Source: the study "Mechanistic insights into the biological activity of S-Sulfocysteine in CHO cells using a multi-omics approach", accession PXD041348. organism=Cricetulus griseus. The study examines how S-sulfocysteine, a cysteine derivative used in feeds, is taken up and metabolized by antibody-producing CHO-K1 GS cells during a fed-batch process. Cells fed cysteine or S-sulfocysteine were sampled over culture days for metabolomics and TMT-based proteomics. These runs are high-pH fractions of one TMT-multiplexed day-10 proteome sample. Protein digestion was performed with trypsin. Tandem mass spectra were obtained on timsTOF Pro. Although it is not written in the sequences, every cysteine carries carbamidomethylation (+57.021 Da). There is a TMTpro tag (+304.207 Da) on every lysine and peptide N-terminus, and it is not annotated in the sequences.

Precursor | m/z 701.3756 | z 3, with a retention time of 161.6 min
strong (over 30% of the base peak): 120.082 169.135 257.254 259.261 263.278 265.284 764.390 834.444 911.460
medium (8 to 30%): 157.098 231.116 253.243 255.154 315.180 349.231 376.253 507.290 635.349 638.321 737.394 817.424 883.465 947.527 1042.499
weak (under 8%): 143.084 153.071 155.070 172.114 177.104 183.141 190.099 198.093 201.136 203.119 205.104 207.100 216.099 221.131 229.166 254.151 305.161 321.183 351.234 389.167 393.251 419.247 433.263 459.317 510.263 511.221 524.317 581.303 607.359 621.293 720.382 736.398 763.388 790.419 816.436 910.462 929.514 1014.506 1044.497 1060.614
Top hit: AMQEFMILPVGASTFR [confident]
Calculated mass: 2101.1025 Da; Intensity explained: 59%; Bonds covered: 12 of 15; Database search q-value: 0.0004; Peptide ends: one end was not made by the enzyme
What each peak is: [(120.082, "immonium F"), (157.098, "int VG"), (216.099, "int GAS"), (254.151, "int PVG"), (305.161, "y2-17"), (376.253, "b1"), (507.290, "b2"), (510.263, "y4"), (581.303, "y5"), (607.359, "a3"), (621.293, "y6-17"), (635.349, "b3"), (638.321, "y6"), (736.398, "a4"), (737.394, "y7"), (764.390, "b4"), (816.436, "y8-18"), (817.424, "y8-17"), (834.444, "y8"), (883.465, "a5"), (911.460, "b5"), (929.514, "y9-18"), (947.527, "y9"), (1014.506, "a6"), (1042.499, "b6"), (1060.614, "y10")]